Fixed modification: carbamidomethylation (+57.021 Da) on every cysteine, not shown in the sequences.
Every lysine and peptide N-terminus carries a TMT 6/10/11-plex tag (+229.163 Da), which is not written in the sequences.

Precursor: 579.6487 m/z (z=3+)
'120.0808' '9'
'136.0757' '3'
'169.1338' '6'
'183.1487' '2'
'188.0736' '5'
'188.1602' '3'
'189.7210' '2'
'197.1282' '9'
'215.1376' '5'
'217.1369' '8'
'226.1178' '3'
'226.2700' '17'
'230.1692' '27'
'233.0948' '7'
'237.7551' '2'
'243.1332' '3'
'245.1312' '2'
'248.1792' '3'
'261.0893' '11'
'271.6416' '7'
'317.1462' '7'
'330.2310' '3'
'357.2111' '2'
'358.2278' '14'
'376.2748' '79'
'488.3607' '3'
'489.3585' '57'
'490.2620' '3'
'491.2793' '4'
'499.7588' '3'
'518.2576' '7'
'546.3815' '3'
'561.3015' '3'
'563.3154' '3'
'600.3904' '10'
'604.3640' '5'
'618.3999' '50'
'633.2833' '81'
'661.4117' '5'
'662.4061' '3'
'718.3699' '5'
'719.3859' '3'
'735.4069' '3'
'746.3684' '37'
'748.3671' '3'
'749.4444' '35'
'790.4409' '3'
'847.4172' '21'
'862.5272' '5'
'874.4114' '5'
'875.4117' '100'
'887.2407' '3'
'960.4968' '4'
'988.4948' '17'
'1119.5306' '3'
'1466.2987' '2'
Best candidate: QCDLEIMEIK
Confidence: 99%
Modified residues: only the fixed ones | Molecular formula: C69[13C]8H131N15[15N]2O23S2 | Monoisotopic mass: 1735.9254 Da | Precursor mass error: -0.7 ppm | Intensity explained: 82% | From protein: Intersectin-2 (ITSN2, Q9NZM3) | Protein's organism: Homo sapiens | Measured neutral mass: 1735.924 Da
Peak assignments: int. LE-CO at 215.1376 | int. IM-CO at 217.1369 | whole tag at 230.1692 | int. ME-CO at 233.0948 | int. LE at 243.1332 | int. IM at 245.1312 | int. ME at 261.0893 | a1 at 330.2310 | b1 at 358.2278 | y1 at 376.2748 | y2 at 489.3585 | a2 at 490.2620 | b2 at 518.2576 | y3-H2O at 600.3904 | y3 at 618.3999 | b3 at 633.2833 | a4 at 718.3699 | b4 at 746.3684 | y4 at 749.4444 | a5 at 847.4172 | y5 at 862.5272 | b5 at 875.4117 | a6 at 960.4968 | b6 at 988.4948 | b7 at 1119.5306

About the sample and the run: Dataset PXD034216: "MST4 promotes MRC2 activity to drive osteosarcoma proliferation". The sample was sourced from Homo sapiens. The sample: strain: SaOS-2; material: osteosarcoma cells; tmt mix: MST4 overexpression and empty vector control, three replicates each. Enzyme used for proteolysis: trypsin. The instrument was Orbitrap Fusion, and the fragmentation method was HCD.